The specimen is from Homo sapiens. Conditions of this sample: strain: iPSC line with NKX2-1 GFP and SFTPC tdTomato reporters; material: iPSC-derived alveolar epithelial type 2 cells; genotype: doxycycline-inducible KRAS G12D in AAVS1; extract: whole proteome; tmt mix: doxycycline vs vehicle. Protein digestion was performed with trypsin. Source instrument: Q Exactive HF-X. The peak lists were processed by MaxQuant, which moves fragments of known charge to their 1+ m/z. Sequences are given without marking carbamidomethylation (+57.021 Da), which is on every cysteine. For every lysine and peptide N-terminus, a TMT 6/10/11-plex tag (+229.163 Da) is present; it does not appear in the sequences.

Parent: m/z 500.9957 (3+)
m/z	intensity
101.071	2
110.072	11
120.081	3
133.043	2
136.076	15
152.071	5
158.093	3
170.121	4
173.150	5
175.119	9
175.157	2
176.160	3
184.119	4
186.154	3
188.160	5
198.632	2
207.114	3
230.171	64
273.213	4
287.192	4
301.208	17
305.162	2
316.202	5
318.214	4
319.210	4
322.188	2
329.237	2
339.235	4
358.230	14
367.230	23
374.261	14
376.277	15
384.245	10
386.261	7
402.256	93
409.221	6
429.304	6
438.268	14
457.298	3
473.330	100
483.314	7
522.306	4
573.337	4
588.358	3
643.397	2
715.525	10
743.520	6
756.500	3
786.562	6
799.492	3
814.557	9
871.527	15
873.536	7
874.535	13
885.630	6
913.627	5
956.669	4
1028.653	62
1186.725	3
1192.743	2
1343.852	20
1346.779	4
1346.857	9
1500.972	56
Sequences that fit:
1) GVKAVDPK	confident
Modified residues: only the fixed ones; Chemical formula: C60[13C]12H124N13[15N]3O17; Calculated monoisotopic mass: 1499.9644 Da; Bonds covered: 7 of 7; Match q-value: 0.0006; Source protein: Serine hydroxymethyltransferase, mitochondrial (SHMT2, P34897); Organism: Homo sapiens; Precursor neutral mass: 1499.965 Da; Residues whose order the peaks leave open: none
Marked peaks: whole tag at 230.17; b1 at 287.19; y1 at 376.28; b2 at 386.26; y2 at 473.33; y3 at 588.36; int KAVD at 643.40; a3 at 715.53; b3 at 743.52; a4 at 786.56; b4 at 814.56; a5 at 885.63; b5 at 913.63; b6 at 1028.65; parent at 1500.97